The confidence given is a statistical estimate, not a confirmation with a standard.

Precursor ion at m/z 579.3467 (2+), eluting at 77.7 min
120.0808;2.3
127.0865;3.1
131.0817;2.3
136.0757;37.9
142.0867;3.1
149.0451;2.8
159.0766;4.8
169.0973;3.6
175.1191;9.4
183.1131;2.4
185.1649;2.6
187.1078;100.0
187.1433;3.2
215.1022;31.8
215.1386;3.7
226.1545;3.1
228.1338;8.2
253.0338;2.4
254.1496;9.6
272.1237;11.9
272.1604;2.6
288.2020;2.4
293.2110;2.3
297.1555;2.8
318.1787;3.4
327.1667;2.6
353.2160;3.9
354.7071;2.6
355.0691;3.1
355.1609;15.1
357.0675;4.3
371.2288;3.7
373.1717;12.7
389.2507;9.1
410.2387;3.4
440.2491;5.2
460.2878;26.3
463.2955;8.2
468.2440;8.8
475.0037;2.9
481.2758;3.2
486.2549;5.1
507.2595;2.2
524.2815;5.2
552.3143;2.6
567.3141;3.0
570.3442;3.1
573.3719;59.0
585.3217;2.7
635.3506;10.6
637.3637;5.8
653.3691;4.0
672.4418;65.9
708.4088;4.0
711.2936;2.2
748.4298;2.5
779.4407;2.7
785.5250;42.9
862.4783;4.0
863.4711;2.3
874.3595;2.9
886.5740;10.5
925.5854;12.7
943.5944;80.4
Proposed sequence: DVGTLVLATLR
Match confidence: 0.99
Error: -2.4 ppm
Cleavages seen: 9 of 10
From protein: DNA, SC009 (AO090009000026, Q2UV88)
Protein positions: 207-217
Measured neutral mass: 1156.679 Da
Residues whose order the peaks leave open: D1-V2
Fragment ions:
| m/z | ion |
|---|---|
| 131.0817 | internal GT-CO |
| 159.0766 | internal GT |
| 175.1191 | y1 |
| 187.1078 | a2 |
| 187.1433 | internal TL-CO |
| 215.1022 | b2 |
| 215.1386 | internal TL |
| 254.1496 | internal GTL-H2O |
| 272.1237 | b3 |
| 272.1604 | internal GTL |
| 288.2020 | y2 |
| 355.1609 | b4-H2O |
| 371.2288 | internal VGTL |
| 373.1717 | b4 |
| 389.2507 | y3 |
| 460.2878 | y4 |
| 463.2955 | y9-H2O(2+) |
| 468.2440 | b5-H2O |
| 486.2549 | b5 |
| 567.3141 | b6-H2O |
| 570.3442 | prec-H2O(2+) |
| 573.3719 | y5 |
| 585.3217 | b6 |
| 672.4418 | y6 |
| 785.5250 | y7 |
| 886.5740 | y8 |
| 925.5854 | y9-H2O |
| 943.5944 | y9 |

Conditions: Species in the dataset: Lathyrus oleraceus and Aspergillus oryzae RIB40. The sample: material: aqueous extract of colonized pea; time: 7 days; medium: whole yellow pea (solid-state fermentation). Digestion enzyme: trypsin. For these measurements the instrument was Orbitrap Exploris 480.